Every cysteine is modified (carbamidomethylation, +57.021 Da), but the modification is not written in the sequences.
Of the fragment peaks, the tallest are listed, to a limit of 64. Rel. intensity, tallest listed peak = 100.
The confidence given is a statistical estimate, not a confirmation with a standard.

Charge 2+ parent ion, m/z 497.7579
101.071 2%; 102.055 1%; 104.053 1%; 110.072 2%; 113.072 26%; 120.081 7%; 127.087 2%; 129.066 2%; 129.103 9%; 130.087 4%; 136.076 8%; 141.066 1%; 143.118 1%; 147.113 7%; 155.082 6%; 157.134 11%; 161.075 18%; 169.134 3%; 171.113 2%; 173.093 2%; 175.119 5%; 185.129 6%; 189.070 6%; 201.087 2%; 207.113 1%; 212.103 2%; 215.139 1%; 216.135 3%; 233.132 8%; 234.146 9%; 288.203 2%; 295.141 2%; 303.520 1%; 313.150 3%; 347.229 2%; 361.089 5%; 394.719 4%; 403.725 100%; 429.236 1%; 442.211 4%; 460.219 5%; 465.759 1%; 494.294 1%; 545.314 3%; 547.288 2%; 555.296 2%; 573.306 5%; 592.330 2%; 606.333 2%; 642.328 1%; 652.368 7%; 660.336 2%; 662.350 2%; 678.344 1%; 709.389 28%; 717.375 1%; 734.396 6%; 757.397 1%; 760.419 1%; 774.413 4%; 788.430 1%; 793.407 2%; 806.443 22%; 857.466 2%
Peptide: GMPGGTFISK
ID confidence: secure
Formula: C44H71N11O13S | Calculated mass: 993.4954 Da | Mass error: +5.9 ppm | Backbone bonds with an ion: 7 of 9 | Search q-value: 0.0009 | Measured neutral mass: 993.501 Da
Fragment matches: y8++ at 403.725, y7 at 709.389, y8 at 806.443, a2 at 161.075, y2 at 234.146, y1-H2O at 129.103, y1 at 147.113, imm(F) at 120.081, y6 at 652.368, b2 at 189.070, internal-PG at 155.082, internal-PGGTF at 460.219, internal-PGGTFI at 573.306, y8-H2O++ at 394.719, y1-NH3 at 130.087, y2-H2O at 216.135, internal-PGGT at 313.150, internal-PG-CO at 127.087, y3 at 347.229, internal-PGG at 212.103, y8-H2O at 788.430, imm(M) at 104.053, y4 at 494.294

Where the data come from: In terms of species, the sample is from Cohnella sp. Recorded for this sample: strain: 56 VKM B-36720; genome: JAZDQE000000000; material: culture supernatant (secretome); extract: in-gel tryptic digest. Digest: trypsin. Run on Q Exactive HF, fragmented with HCD.